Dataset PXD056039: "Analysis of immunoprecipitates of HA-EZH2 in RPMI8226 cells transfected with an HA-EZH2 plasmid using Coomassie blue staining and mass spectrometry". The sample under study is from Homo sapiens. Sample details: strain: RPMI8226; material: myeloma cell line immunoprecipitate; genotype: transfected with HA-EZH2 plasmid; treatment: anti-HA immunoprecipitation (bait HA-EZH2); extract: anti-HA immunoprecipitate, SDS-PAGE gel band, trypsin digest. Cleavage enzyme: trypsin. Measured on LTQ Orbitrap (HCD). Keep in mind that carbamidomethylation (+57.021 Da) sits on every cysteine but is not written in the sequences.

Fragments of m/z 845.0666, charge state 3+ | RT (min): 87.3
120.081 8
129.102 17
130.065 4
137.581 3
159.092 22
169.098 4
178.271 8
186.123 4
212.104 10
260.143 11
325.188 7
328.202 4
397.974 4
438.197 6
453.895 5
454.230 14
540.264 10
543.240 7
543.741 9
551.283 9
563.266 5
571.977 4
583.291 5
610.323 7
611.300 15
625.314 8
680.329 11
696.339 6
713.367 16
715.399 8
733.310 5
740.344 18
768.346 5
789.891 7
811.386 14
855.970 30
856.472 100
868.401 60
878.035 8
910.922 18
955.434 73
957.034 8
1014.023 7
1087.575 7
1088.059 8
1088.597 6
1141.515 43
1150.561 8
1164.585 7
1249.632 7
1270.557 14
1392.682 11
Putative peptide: MKPNIEPPENVE(me)WSGAEASMFR (prob. 0.60); alternatively MKPNIEPPE(me)NVEWSGAEASMFR (prob. 0.25)
Precursor neutral mass: 2532.178 Da
Marked peaks for the leading candidate: 120.08 imm F, 159.09 imm W, 212.10 int(PN), 260.14 b2, 325.19 int(PNI), 438.20 int(PPEN), 454.23 int(PNIE), 540.26 y4, 551.28 int(PNIEP), 611.30 y5, 625.31 b11^2, 680.33 int(PPENVE(me)), 696.34 b6-NH3, 713.37 b6, 740.34 y6, 789.89 b13^2, 811.39 y7, 868.40 y8, 910.92 y16^2, 955.43 y9, 1141.52 y10, 1150.56 b10, 1249.63 b11, 1392.68 b12